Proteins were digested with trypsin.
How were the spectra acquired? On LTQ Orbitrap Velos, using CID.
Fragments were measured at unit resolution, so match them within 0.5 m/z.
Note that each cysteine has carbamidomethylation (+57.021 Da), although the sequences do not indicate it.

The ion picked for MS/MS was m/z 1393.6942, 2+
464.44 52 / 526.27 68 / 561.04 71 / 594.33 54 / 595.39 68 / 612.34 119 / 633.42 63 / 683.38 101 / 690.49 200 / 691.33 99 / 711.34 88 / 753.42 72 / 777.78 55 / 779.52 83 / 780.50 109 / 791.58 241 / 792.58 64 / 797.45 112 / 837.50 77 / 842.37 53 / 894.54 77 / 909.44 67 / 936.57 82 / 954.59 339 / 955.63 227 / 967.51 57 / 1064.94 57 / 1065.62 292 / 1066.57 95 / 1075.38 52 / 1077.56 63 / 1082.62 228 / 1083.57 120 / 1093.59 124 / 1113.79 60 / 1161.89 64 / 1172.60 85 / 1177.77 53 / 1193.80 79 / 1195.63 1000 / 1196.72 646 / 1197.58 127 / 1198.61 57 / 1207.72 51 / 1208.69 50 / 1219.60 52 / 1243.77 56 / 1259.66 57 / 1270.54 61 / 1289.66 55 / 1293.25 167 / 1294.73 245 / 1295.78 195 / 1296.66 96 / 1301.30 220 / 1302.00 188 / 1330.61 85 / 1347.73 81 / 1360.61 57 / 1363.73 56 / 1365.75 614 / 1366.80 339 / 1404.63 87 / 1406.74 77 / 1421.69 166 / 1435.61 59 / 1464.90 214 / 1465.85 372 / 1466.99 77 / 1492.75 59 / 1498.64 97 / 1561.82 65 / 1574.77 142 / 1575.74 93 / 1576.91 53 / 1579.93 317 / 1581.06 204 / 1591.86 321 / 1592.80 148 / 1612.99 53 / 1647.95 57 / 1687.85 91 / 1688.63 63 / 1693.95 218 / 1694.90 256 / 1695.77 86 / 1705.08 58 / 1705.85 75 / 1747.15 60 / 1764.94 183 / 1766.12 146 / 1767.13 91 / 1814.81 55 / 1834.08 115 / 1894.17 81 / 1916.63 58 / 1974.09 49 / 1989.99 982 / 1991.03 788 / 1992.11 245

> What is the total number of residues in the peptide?
28 residues in total.

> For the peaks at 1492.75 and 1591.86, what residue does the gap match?
For a gap of 99.11, the match is valine (V), with residue mass 99.07.

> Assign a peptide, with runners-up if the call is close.
GQPVTEANPQANDVAVLQYTGGTTGVAK
Confidence in the match: 0.99

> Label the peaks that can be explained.
594.33	b6-H2O
595.39	b6-NH3
612.34	b6
633.42	y7
683.38	b7
690.49	y8
691.33	y8 13C
779.52	b8-H2O
780.50	b8-NH3
791.58	y9
792.58	y9 13C
797.45	b8
894.54	b9
936.57	y10-H2O
954.59	y10
955.63	y10 13C
1065.62	a11 or y11-NH3
1082.62	y11
1083.57	y11 13C
1093.59	b11
1177.77	y12-H2O
1195.63	y12
1196.72	y12 13C
1207.72	b12
1294.73	y13
1295.78	y13 13C
1301.30	y26^2
1347.73	y14-H2O
1365.75	y14
1366.80	y14 13C
1404.63	b14-NH3
1421.69	b14
1464.90	y15
1492.75	b15
1561.82	y16-H2O
1574.77	b16-NH3
1575.74	b16-NH3 13C
1579.93	y16
1581.06	y16 13C
1591.86	b16
1592.80	b16 13C
1687.85	b17-NH3
1693.95	y17
1694.90	y17 13C
1764.94	y18
1766.12	y18 13C
1989.99	y20
1991.03	y20 13C

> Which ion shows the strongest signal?
The peak at m/z 1195.63 belongs to y12, i.e. the last 12 residues (LQYTGGTTGVAK), charge 1+.

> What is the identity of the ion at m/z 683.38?
The ion b7 gives the peak at m/z 683.38; it corresponds to the first 7 residues (GQPVTEA), charge 1+.